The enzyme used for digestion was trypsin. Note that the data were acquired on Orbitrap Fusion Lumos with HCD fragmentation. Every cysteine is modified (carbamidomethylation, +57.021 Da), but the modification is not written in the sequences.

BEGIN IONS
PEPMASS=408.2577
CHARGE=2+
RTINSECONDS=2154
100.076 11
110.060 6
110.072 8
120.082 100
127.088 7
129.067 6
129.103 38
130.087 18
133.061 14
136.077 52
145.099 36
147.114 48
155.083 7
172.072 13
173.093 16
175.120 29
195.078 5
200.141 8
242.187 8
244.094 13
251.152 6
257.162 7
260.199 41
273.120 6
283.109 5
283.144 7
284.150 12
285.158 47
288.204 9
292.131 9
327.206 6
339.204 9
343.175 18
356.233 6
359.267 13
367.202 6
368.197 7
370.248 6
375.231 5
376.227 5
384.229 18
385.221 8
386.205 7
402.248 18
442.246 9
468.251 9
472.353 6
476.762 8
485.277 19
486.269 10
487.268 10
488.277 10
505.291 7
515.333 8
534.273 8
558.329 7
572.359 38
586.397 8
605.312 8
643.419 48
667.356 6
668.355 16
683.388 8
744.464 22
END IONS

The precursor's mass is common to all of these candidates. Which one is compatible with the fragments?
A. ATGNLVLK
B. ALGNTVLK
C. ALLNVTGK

Option: A; peptide: ATGNLVLK. Ion matches (b and y): 8 for A, 4 for B and 2 for C.

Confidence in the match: near certain
Fragment matches: 129.103 y(1)-H2O+ | 130.087 y(1)-NH3+ | 145.099 a(2)+ | 147.114 y(1)+ | 155.083 b(2)-H2O+ | 173.093 b(2)+ | 242.187 y(2)-H2O+ | 260.199 y(2)+ | 273.120 int TGN | 285.158 int GNL | 327.206 int NLV | 359.267 y(3)+ | 384.229 int GNLV | 386.205 int TGNL | 472.353 y(4)+ | 586.397 y(5)+ | 643.419 y(6)+ | 744.464 y(7)+